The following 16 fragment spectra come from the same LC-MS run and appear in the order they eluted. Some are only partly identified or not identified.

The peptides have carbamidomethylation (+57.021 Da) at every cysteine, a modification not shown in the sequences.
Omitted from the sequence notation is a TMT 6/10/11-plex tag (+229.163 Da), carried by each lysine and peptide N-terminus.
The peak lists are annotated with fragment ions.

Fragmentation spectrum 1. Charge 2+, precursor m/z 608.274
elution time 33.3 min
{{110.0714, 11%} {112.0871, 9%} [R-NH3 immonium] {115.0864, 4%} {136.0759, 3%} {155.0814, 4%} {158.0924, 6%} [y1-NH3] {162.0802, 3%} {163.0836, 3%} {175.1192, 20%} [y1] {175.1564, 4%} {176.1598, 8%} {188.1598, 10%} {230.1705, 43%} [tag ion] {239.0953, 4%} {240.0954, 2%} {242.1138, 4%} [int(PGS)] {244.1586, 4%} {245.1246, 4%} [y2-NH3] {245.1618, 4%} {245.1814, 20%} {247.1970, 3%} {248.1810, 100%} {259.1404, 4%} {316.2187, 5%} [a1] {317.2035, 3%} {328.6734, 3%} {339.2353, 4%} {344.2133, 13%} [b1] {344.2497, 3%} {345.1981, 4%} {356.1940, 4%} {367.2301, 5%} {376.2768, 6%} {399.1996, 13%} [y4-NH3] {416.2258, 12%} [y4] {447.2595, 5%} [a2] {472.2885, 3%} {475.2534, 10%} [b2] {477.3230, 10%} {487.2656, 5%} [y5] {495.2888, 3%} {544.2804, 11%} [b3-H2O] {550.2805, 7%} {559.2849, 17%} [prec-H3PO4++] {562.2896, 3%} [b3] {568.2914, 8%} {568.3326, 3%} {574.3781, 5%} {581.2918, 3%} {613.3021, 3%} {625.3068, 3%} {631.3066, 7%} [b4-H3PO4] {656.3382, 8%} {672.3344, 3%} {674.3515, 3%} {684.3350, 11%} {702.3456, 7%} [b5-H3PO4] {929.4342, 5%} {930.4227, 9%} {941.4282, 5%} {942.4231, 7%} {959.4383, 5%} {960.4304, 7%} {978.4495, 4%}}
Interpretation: NMSS(ph)APGSR - more likely than not, 70% / NMS(ph)SAPGSR - less likely, 25%
Precursor neutral mass: 1214.533 Da

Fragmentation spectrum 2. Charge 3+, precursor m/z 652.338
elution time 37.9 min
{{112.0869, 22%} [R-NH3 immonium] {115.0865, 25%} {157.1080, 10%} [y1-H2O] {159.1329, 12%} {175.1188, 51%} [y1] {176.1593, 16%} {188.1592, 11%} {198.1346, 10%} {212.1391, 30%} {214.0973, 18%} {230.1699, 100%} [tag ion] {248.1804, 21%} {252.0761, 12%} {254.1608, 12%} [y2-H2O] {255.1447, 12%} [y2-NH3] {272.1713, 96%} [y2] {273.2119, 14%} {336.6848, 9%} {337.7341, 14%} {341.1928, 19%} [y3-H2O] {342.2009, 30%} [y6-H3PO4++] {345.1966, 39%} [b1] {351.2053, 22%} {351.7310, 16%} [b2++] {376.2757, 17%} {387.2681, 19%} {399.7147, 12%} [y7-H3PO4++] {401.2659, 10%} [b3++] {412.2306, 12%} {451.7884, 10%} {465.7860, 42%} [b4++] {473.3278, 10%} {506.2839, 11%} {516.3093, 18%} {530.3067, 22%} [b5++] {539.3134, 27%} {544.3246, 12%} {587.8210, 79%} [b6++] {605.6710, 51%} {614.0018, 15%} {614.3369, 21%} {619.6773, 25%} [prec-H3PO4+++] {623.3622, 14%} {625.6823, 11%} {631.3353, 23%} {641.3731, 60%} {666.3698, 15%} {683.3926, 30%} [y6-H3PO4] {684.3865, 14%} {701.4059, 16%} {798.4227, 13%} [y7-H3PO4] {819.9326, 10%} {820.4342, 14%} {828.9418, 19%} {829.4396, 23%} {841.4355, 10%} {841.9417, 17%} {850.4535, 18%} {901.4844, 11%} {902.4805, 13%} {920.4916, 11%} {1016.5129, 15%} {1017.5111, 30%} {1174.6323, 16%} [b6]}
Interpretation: DKVEEN(deam)S(ph)VRSPR - highly likely, 90%
Chemical formula: C73[13C]8H138N21[15N]2O30P | Precursor neutral mass: 1953.992 Da

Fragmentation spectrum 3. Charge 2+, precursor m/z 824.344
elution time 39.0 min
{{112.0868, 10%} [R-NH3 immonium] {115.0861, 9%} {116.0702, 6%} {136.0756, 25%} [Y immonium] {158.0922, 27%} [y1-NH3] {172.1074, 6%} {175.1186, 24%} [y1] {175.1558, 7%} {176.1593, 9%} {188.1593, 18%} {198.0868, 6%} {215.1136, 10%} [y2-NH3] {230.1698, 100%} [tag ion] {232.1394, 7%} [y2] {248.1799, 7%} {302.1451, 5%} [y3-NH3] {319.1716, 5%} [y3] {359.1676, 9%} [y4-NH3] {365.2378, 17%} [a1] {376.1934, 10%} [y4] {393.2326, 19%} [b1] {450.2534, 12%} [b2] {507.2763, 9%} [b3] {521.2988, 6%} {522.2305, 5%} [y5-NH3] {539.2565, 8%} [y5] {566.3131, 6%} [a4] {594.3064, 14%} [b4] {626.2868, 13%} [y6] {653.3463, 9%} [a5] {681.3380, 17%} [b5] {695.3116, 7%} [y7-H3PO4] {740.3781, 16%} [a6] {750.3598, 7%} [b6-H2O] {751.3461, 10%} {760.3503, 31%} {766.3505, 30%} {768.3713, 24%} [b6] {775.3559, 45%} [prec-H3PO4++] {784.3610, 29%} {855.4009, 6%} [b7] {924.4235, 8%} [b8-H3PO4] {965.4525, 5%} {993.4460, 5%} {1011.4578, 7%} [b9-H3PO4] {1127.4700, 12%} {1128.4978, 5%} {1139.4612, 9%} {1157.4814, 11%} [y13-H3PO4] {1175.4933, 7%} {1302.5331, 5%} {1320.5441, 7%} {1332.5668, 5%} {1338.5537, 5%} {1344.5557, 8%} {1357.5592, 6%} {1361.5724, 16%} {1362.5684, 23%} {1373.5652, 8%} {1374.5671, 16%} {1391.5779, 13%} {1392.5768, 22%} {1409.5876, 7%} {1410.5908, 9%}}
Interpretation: YGGSSSSS(ph)SYGSGR - almost certain, 98%
Chemical formula: C61[13C]4H100N18[15N]O29P | Precursor neutral mass: 1646.673 Da

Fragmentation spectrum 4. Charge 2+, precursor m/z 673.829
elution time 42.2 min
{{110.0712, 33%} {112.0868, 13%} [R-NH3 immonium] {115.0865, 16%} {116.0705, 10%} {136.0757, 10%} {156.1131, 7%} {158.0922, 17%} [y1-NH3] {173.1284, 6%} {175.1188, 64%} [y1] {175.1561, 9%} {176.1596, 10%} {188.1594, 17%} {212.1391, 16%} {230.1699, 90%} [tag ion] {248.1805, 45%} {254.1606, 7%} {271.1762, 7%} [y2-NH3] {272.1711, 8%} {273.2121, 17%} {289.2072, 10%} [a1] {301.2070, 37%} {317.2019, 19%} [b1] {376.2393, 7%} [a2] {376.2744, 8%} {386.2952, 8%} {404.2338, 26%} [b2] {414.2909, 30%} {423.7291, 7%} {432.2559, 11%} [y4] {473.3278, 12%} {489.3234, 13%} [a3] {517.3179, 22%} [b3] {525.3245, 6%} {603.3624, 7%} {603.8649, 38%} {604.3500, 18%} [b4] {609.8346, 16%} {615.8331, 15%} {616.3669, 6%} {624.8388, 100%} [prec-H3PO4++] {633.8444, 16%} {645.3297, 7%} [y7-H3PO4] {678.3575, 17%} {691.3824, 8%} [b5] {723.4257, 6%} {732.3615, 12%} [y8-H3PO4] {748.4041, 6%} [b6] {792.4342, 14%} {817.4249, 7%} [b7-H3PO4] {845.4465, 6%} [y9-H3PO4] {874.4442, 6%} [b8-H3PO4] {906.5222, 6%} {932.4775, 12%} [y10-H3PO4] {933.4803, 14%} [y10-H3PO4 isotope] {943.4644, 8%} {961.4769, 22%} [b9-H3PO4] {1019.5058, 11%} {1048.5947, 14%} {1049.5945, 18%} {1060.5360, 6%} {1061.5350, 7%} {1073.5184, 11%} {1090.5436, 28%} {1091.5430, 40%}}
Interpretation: SSISSGS(ph)GSLR - highly likely, 95%
Chemical formula: C48[13C]4H93N15[15N]O23P | Precursor neutral mass: 1345.643 Da

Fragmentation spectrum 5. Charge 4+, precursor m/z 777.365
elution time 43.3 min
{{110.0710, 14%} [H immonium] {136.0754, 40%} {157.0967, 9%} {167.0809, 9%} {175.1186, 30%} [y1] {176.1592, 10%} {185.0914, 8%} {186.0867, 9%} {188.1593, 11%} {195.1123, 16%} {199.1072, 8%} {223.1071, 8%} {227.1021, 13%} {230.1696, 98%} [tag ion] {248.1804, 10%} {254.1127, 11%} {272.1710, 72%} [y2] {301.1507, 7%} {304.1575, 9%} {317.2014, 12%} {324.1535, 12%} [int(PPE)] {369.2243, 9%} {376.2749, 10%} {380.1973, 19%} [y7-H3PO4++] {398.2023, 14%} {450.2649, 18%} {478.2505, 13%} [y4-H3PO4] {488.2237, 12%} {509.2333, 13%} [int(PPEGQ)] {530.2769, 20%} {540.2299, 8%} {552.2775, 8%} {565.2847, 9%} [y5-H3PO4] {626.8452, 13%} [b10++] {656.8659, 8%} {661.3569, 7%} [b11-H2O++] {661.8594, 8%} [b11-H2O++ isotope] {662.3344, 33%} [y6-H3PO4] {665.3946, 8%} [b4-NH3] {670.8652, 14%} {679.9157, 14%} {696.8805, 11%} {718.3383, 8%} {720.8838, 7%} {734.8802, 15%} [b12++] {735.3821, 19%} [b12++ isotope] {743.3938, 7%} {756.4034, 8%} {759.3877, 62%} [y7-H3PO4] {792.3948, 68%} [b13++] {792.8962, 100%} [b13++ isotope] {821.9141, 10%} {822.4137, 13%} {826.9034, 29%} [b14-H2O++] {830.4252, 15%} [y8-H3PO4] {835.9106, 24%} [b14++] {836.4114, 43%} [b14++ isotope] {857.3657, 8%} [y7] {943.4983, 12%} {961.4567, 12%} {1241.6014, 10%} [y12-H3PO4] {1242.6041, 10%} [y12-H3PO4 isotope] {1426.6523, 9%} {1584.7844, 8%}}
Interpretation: PQARPLEGSSSEDSPPEGQAPPSHS(ph)PR - highly likely, 90%
Chemical formula: C124[13C]4H202N38[15N]O49P | Precursor neutral mass: 3105.431 Da

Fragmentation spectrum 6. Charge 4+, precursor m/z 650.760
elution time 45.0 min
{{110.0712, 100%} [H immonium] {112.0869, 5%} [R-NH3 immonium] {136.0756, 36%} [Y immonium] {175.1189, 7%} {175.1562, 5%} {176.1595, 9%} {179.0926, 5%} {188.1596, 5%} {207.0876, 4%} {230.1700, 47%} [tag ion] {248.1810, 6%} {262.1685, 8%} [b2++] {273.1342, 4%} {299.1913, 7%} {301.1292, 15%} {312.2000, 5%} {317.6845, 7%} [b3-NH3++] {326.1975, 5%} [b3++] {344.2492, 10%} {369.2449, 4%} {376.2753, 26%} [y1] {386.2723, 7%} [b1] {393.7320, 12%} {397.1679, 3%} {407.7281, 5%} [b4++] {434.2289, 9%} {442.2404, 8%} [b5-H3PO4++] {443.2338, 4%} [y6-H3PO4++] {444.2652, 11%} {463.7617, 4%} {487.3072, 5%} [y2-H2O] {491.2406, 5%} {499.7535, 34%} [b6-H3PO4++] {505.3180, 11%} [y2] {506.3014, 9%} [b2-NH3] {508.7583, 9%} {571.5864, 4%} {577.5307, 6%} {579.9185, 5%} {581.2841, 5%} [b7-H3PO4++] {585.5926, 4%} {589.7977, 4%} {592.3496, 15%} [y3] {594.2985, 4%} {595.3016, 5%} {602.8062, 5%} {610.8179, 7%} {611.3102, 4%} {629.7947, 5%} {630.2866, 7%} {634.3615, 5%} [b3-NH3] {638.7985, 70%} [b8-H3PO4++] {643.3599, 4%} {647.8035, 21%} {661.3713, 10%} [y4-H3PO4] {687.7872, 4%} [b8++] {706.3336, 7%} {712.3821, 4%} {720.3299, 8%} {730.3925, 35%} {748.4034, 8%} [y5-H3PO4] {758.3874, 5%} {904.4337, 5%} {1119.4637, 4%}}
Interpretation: RHQYS(ph)DYDY(ph)HSS(ph)SEK - more likely than not, 65% / RHQYS(ph)DYDY(ph)HS(ph)SSEK - less likely, 15% / RHQYS(ph)DYDYHS(ph)S(ph)SEK - less likely, 15%
Precursor neutral mass: 2599.011 Da

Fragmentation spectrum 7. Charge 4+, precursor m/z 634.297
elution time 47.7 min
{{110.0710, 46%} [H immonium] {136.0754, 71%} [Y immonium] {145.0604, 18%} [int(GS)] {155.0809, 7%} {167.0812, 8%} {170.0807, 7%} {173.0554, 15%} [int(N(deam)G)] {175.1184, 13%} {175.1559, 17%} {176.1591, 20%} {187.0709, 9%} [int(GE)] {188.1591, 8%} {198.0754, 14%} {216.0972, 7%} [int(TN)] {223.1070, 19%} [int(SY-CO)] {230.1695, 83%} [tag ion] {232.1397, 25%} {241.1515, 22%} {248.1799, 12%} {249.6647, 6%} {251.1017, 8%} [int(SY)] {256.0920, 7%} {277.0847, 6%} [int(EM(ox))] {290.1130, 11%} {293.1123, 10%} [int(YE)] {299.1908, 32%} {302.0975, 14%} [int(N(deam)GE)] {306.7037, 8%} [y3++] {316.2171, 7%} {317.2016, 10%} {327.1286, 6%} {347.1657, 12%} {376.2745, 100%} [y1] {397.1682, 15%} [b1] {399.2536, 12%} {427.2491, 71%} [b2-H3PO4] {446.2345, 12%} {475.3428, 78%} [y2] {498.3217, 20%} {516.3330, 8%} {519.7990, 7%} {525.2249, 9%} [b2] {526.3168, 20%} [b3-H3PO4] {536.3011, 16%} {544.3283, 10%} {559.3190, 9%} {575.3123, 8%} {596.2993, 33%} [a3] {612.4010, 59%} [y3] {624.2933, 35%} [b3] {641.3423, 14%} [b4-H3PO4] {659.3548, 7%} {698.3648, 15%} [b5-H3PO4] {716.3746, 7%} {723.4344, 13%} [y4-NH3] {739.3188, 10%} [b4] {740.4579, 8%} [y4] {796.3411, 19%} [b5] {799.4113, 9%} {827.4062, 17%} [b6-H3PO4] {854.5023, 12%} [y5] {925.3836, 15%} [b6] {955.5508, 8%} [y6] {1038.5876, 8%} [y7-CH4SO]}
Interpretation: S(ph)QVN(deam)GEAGSYEM(ox)TNQHVK - highly likely, 90%
Chemical formula: C97[13C]8H167N26[15N]2O40PS | Precursor neutral mass: 2533.159 Da

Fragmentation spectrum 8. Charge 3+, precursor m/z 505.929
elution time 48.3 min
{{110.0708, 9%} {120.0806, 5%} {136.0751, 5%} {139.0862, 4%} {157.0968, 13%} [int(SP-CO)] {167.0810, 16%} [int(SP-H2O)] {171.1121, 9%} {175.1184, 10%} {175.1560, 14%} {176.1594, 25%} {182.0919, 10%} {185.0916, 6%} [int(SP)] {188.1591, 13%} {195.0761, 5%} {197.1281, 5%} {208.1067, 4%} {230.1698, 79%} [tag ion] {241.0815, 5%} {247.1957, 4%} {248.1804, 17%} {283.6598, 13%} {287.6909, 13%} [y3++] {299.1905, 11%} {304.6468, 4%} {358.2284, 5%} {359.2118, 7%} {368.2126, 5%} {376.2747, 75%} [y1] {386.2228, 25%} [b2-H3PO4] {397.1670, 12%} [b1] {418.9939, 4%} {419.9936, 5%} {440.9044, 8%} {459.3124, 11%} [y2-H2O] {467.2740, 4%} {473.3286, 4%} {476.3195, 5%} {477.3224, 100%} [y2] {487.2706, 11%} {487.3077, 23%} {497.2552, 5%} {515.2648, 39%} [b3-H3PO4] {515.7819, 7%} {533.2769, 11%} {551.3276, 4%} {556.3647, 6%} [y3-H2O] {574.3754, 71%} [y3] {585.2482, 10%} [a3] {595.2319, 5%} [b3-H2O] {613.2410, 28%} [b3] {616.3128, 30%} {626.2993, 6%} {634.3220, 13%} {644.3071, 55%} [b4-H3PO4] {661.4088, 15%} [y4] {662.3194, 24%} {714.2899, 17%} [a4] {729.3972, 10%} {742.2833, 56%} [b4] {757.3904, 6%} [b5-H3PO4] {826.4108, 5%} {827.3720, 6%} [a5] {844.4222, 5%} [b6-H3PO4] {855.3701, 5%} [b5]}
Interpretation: S(ph)SEEISPTK - highly likely, 95%
Chemical formula: C56[13C]8H109N12[15N]2O25P | Precursor neutral mass: 1514.765 Da

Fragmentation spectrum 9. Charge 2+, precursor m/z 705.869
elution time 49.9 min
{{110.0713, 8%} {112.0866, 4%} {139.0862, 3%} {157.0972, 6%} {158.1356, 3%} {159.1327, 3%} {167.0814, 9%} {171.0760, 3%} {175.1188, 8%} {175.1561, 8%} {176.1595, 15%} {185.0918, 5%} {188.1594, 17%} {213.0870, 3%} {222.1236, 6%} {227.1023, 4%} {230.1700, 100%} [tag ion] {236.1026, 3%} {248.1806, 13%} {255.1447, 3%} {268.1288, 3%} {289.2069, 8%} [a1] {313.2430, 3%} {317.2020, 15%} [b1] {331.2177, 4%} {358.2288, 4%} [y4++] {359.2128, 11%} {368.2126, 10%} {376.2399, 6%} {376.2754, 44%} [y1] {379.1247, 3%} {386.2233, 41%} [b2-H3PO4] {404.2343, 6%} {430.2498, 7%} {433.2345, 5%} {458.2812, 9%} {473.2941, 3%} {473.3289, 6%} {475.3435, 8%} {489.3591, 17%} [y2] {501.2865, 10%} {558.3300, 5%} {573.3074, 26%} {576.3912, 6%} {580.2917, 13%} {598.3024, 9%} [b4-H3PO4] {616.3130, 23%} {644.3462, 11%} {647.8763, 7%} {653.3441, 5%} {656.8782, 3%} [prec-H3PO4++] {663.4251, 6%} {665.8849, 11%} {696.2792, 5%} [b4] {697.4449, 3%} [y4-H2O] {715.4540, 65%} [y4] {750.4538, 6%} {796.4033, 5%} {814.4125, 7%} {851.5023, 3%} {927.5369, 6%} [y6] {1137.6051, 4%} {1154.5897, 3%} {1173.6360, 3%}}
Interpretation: SS(ph)PDPELK - almost certain, 99%
Chemical formula: C53[13C]8H102N11[15N]2O22P | Precursor neutral mass: 1409.723 Da

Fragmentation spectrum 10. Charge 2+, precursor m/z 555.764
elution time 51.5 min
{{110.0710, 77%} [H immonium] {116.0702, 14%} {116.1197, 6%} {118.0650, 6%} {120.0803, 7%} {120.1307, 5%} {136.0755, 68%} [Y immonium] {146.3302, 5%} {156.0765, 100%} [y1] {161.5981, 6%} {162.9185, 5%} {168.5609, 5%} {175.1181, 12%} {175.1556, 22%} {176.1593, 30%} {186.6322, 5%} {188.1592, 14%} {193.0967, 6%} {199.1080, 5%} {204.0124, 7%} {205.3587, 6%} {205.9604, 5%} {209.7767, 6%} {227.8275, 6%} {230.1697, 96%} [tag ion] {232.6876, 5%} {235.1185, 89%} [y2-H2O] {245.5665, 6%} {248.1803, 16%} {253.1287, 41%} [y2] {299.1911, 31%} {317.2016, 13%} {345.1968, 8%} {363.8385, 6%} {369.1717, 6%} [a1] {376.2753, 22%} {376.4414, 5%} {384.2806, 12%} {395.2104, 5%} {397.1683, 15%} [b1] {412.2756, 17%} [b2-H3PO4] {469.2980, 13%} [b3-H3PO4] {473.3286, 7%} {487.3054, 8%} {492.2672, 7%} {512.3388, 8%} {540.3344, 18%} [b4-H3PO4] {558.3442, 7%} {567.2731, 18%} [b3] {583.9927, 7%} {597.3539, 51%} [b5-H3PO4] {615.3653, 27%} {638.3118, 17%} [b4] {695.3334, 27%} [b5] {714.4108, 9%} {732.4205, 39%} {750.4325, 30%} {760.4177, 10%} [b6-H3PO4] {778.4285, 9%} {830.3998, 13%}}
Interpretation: S(ph)LGAGYPH - almost certain, 99%
Chemical formula: C44[13C]4H73N11[15N]O16P | Precursor neutral mass: 1109.513 Da

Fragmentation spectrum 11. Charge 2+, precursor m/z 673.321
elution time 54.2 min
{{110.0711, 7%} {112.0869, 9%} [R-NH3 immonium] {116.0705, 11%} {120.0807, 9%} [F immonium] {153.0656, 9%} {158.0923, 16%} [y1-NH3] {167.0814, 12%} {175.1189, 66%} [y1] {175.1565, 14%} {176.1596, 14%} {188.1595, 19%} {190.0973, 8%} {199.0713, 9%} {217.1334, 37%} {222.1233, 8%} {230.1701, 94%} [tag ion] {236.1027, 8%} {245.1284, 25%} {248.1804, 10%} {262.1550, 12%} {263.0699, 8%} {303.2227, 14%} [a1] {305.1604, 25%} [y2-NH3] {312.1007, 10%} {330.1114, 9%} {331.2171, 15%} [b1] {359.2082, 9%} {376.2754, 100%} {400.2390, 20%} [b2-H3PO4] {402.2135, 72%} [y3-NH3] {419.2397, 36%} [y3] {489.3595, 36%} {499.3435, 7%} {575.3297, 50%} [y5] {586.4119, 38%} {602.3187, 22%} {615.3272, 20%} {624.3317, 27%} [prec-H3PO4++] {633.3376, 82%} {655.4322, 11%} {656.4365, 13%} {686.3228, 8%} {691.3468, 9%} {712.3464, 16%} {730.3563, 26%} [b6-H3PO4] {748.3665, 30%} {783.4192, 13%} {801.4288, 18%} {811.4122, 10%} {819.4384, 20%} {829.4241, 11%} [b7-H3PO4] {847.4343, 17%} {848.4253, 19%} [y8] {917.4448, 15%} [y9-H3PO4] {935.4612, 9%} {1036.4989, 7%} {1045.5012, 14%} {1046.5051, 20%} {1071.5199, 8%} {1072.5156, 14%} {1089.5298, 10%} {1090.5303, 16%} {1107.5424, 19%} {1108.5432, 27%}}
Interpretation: TS(ph)GSEGVPFR - highly likely, 95%
Chemical formula: C52[13C]4H90N14[15N]O21P | Precursor neutral mass: 1344.627 Da

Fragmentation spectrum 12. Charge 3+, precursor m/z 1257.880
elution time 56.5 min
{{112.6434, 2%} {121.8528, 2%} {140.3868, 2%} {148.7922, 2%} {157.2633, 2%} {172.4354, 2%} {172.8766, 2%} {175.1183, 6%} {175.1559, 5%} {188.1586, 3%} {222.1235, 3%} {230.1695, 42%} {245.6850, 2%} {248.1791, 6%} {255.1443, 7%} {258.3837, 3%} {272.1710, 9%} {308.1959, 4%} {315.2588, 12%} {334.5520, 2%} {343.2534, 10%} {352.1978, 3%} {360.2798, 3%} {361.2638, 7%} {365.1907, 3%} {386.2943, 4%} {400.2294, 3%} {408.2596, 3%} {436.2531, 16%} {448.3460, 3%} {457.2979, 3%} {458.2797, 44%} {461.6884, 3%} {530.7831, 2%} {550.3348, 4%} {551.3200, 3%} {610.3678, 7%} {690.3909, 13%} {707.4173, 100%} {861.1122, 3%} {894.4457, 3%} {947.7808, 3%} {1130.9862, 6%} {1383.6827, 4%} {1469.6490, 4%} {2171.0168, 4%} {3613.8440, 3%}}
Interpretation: unknown
Precursor neutral mass: 3770.618 Da

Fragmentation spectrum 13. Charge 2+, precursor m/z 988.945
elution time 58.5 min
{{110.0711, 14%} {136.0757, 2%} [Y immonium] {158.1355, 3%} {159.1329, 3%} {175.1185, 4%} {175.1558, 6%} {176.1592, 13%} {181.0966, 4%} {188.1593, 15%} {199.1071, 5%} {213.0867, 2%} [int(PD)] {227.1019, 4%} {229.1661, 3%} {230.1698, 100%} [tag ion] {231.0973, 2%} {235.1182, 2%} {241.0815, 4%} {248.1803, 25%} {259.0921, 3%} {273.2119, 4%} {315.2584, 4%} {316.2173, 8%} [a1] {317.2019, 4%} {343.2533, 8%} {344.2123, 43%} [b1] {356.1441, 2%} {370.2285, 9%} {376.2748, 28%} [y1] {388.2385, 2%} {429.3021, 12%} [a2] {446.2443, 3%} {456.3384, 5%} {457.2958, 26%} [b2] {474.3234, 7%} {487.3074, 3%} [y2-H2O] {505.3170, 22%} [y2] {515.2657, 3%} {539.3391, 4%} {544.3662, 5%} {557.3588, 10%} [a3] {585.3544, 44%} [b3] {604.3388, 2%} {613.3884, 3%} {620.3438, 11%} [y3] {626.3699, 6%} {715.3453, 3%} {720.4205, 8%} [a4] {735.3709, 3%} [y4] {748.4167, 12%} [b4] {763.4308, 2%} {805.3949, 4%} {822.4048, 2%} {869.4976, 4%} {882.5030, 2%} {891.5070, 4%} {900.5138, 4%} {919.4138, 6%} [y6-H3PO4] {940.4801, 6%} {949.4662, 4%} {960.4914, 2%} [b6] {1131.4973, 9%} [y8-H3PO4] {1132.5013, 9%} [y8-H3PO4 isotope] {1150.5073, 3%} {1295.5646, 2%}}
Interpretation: NLQYPDDS(ph)DDEK - almost certain, 99%
Chemical formula: C75[13C]8H128N17[15N]2O34P | Precursor neutral mass: 1975.875 Da

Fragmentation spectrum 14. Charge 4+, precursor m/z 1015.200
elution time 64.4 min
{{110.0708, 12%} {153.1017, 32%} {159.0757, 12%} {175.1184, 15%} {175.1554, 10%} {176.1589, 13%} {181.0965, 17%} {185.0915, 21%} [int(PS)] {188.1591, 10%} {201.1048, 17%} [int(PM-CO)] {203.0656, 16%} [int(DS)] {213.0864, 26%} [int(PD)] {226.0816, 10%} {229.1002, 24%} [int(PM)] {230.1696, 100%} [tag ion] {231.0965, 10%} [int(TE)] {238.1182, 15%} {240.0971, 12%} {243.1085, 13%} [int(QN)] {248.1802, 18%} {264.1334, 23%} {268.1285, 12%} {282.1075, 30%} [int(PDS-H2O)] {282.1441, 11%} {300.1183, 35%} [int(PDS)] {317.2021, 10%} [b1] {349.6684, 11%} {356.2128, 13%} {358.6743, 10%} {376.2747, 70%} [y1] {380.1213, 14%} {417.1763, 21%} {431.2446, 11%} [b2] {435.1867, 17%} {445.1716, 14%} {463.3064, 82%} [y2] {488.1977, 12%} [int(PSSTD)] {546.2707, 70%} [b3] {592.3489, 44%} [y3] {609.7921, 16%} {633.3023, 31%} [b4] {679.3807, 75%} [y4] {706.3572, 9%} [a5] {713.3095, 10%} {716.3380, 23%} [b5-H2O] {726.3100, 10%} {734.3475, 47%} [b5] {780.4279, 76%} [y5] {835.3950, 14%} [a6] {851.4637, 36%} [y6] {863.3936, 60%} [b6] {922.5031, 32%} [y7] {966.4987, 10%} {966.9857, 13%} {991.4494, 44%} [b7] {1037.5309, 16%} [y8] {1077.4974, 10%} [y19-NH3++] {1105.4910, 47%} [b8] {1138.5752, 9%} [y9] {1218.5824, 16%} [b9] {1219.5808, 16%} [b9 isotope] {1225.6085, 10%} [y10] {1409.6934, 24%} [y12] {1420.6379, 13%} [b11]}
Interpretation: SNDSTEQNLSDGT(ph)PMPDSYPTTPSSTDAATSESK isolated at M+1 - about even, 50% / SNDSTEQNLSDGTPMPDSYPTT(ph)PSSTDAATSESK isolated at M+1 - less likely, 25% / SNDSTEQNLSDGTPMPDS(ph)YPTTPSSTDAATSESK isolated at M+1 - less likely, 10% / SNDSTEQNLSDGTPMPDSYPT(ph)TPSSTDAATSESK isolated at M+1 - less likely, 5%
Precursor neutral mass: 4056.771 Da (M+1 peak)

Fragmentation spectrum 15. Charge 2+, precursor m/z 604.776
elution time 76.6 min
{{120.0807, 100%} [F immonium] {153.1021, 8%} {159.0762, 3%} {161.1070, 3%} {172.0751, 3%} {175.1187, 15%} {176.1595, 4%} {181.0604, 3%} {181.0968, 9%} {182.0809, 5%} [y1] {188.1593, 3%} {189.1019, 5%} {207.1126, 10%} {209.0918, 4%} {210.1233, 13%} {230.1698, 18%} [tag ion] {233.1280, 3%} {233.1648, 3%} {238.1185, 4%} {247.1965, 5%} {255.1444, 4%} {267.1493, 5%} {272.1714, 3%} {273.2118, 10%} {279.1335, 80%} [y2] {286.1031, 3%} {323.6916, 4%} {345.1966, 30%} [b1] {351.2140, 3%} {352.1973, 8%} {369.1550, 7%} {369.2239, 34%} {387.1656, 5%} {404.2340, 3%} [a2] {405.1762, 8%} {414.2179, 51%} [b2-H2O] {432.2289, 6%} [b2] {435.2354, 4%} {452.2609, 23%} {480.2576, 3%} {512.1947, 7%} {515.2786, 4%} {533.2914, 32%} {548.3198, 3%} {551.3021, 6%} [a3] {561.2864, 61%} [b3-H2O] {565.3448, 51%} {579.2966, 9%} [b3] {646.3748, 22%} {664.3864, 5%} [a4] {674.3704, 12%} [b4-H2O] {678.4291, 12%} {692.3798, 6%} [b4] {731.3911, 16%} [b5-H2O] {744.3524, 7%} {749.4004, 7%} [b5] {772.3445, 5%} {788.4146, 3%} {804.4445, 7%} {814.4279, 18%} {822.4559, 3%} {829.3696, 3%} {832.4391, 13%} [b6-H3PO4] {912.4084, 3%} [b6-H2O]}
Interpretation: DSFIGT(ph)PY - about even, 60% / DS(ph)FIGTPY - less likely, 35%
Precursor neutral mass: 1207.537 Da

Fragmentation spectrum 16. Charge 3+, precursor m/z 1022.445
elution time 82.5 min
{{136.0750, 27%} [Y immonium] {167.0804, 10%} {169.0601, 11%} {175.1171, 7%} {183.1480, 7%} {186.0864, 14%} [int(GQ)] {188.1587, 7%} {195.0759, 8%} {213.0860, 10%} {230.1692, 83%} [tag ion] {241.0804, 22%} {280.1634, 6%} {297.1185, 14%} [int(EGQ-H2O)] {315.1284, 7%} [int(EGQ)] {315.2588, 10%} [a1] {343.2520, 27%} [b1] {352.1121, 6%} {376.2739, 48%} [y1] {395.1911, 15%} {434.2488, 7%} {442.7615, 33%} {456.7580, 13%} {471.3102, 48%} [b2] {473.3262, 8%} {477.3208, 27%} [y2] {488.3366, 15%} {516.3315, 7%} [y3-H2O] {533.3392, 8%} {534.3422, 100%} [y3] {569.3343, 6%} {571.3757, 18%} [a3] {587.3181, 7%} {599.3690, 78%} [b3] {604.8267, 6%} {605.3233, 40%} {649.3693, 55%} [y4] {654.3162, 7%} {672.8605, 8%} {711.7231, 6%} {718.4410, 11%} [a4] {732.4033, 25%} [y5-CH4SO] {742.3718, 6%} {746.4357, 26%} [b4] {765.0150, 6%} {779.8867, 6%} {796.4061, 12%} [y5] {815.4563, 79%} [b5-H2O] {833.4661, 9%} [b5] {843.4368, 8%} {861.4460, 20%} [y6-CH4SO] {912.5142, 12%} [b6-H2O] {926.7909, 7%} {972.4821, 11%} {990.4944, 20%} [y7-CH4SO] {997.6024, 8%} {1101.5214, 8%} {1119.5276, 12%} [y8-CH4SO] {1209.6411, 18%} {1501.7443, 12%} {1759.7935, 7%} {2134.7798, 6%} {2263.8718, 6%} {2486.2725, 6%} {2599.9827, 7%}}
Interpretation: LQQFSPLS(ph)DY(ph)EGQEEEM(ox)N(deam)GTK - highly likely, 90%
Chemical formula: C119[13C]8H197N27[15N]2O52P2S | Precursor neutral mass: 3064.313 Da

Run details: Species sampled: Homo sapiens. Recorded for this sample: strain: KKU-213; material: biliary tract cancer cells; extract: IMAC phosphopeptide enrichment. Enzyme: trypsin. Instrument | Q Exactive.